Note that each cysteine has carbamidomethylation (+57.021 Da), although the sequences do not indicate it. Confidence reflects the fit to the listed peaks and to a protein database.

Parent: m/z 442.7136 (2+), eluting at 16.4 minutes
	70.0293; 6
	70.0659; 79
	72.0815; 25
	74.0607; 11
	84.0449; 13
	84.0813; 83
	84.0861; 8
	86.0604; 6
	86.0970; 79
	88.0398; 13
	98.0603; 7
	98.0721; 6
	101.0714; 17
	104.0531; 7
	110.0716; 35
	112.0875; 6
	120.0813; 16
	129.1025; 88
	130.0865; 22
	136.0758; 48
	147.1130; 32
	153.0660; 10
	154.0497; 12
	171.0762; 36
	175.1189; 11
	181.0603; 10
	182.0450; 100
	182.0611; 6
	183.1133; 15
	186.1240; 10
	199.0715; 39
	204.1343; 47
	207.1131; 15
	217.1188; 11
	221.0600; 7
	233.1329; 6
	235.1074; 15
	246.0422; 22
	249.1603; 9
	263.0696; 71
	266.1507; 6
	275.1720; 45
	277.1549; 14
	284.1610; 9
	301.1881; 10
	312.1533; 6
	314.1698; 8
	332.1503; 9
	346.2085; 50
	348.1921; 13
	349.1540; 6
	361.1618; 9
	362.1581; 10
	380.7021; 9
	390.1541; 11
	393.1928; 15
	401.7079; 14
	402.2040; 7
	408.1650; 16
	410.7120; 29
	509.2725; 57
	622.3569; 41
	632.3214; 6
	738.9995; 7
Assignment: DM[Oxidation]IYAAGK, 99%
Modified residues: oxidation on M2
Chemical formula: C38H61N9O13S
Precursor error: +1.9 ppm
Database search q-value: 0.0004
Species: Anaerostipes caccae
Residues the ladder does not order: D1-M2
Annotation:
	70.0293; 6 "?"
	70.0659; 79 "?"
	72.0815; 25 "?"
	74.0607; 11 "?"
	84.0449; 13 "?"
	84.0813; 83 "K-NH3 immonium"
	84.0861; 8 "?"
	86.0604; 6 "?"
	86.0970; 79 "L/I immonium"
	88.0398; 13 "a1"
	98.0603; 7 "?"
	98.0721; 6 "?"
	101.0714; 17 "?"
	104.0531; 7 "M immonium"
	110.0716; 35 "?"
	112.0875; 6 "?"
	120.0813; 16 "?"
	129.1025; 88 "y1-H2O"
	130.0865; 22 "y1-NH3"
	136.0758; 48 "Y immonium"
	147.1130; 32 "y1"
	153.0660; 10 "?"
	154.0497; 12 "?"
	171.0762; 36 "?"
	175.1189; 11 "?"
	181.0603; 10 "?"
	182.0450; 100 "?"
	182.0611; 6 "?"
	183.1133; 15 "?"
	186.1240; 10 "y2-H2O"
	199.0715; 39 "b2-CH4SO"
	204.1343; 47 "y2"
	207.1131; 15 "?"
	217.1188; 11 "?"
	221.0600; 7 "?"
	233.1329; 6 "?"
	235.1074; 15 "?"
	246.0422; 22 "?"
	249.1603; 9 "?"
	263.0696; 71 "b2"
	266.1507; 6 "?"
	275.1720; 45 "y3"
	277.1549; 14 "?"
	284.1610; 9 "?"
	301.1881; 10 "?"
	312.1533; 6 "b3-CH4SO"
	314.1698; 8 "?"
	332.1503; 9 "?"
	346.2085; 50 "y4"
	348.1921; 13 "int. IYA"
	349.1540; 6 "?"
	361.1618; 9 "?"
	362.1581; 10 "?"
	380.7021; 9 "?"
	390.1541; 11 "?"
	393.1928; 15 "?"
	401.7079; 14 "?"
	402.2040; 7 "?"
	408.1650; 16 "?"
	410.7120; 29 "prec-CH4SO^2+"
	509.2725; 57 "y5"
	622.3569; 41 "y6"
	632.3214; 6 "?"
	738.9995; 7 "?"

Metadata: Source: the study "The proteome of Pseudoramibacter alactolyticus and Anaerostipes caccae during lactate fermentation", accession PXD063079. Species listed for the study: Anaerostipes caccae and Pseudoramibacter alactolyticus. Sample conditions: material: cells; time: mid-exponential phase. Digestion was done with trypsin. Note that the data were acquired on Q Exactive with HCD fragmentation.